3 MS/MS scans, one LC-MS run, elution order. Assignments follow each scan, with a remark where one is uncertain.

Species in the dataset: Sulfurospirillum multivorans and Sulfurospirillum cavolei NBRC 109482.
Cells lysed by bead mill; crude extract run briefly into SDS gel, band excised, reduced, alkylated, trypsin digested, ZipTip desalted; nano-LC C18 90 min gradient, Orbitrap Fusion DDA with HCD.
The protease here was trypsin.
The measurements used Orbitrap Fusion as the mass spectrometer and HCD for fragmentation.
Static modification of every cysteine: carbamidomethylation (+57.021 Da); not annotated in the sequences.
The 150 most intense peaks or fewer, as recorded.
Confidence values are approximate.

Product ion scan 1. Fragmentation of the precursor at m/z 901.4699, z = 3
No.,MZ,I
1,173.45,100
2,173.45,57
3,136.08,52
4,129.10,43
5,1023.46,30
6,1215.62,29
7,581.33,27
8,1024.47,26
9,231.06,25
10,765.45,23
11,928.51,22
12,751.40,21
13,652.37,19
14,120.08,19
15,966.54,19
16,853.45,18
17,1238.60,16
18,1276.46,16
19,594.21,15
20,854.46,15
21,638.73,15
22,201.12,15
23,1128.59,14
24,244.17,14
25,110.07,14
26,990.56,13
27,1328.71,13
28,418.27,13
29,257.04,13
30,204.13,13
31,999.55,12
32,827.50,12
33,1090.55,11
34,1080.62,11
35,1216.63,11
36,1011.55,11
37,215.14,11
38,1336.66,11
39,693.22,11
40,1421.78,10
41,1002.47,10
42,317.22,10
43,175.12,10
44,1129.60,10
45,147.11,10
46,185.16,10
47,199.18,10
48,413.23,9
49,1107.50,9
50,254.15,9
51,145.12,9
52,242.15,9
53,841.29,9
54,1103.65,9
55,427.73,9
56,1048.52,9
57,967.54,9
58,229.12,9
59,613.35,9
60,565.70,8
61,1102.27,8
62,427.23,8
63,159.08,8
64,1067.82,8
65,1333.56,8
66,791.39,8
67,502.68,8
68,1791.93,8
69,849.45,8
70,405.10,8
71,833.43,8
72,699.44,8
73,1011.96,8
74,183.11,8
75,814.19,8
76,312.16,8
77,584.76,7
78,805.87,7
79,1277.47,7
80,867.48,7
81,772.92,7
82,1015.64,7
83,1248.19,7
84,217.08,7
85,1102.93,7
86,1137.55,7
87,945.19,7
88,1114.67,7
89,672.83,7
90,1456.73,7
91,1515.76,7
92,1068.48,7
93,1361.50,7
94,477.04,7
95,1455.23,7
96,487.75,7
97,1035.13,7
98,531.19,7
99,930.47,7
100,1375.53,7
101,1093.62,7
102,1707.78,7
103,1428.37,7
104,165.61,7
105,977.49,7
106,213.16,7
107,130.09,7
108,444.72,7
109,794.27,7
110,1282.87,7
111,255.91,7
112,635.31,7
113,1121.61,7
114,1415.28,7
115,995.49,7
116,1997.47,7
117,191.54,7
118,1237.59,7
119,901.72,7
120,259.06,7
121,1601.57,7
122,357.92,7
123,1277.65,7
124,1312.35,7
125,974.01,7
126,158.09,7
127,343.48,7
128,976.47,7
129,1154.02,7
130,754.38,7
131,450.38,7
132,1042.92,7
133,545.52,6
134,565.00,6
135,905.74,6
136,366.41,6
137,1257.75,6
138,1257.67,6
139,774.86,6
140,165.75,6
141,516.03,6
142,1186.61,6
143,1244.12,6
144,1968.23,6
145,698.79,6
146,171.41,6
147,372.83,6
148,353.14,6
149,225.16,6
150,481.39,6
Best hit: unidentified

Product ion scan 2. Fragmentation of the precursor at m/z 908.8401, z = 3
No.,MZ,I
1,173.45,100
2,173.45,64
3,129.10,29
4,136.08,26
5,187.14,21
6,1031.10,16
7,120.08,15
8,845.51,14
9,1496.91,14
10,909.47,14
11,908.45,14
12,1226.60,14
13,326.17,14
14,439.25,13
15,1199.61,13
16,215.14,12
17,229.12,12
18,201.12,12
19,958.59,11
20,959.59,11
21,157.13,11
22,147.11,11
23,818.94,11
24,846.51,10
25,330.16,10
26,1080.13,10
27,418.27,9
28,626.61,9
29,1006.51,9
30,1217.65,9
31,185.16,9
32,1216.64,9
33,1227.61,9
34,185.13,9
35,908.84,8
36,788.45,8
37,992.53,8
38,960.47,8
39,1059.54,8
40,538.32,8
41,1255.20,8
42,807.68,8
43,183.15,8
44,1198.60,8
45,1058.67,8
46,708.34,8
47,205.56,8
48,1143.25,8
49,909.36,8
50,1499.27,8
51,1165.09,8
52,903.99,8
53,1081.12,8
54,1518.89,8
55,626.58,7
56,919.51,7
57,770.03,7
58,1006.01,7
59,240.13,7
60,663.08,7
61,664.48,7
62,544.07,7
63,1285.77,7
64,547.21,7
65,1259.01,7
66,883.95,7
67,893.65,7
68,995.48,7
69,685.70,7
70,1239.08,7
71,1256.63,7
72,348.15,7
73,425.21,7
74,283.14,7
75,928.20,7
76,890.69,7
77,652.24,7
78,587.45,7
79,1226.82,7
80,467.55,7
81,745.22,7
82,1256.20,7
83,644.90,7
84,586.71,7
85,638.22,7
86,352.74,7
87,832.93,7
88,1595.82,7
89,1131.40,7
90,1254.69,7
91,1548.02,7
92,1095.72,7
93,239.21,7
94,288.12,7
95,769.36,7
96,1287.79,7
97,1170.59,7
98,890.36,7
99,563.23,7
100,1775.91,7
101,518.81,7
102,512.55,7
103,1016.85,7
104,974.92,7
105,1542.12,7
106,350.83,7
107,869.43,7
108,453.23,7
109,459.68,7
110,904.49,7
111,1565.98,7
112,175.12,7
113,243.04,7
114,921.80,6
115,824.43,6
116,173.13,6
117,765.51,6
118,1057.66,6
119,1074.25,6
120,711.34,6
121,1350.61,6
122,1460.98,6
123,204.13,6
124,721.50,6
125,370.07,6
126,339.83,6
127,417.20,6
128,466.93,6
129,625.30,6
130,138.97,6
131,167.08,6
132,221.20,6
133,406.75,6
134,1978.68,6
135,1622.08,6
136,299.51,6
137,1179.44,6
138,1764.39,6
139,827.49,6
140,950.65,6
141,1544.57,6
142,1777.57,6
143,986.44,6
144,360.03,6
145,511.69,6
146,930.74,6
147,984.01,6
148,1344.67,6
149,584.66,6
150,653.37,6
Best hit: none found

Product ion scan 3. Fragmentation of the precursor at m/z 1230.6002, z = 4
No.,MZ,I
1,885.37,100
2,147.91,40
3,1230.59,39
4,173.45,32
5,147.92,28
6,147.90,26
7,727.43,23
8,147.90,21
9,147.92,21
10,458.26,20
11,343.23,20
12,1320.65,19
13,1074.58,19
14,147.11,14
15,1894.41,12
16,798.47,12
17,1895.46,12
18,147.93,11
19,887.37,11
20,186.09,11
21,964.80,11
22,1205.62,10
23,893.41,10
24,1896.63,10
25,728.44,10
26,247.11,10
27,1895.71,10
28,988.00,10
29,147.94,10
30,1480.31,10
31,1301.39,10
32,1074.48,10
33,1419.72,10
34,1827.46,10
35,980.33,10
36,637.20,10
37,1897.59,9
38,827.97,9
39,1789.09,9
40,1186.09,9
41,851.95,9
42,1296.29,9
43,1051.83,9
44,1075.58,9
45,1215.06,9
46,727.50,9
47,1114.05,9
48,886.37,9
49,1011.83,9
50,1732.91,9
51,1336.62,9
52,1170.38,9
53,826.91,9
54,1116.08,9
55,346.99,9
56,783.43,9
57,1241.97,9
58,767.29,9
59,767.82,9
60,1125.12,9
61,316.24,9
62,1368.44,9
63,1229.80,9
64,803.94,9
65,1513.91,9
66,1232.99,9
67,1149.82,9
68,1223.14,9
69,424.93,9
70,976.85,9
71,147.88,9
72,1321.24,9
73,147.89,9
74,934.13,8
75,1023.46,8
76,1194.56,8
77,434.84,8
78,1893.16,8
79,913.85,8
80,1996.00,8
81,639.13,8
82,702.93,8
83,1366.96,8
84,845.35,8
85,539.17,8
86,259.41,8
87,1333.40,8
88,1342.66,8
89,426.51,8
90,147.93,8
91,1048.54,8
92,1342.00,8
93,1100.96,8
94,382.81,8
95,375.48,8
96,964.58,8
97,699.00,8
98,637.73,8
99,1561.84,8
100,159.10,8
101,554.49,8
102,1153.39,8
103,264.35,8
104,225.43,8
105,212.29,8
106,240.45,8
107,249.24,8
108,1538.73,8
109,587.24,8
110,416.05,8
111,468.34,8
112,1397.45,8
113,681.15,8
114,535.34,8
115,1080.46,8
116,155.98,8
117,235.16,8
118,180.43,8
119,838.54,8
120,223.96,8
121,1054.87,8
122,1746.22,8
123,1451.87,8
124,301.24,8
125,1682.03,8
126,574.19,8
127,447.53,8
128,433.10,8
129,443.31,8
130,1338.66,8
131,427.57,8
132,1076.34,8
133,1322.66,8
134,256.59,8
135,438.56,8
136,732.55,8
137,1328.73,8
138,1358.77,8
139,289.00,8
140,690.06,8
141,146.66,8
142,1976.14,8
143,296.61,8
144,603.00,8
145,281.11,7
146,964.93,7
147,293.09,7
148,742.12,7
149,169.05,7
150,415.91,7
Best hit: not identified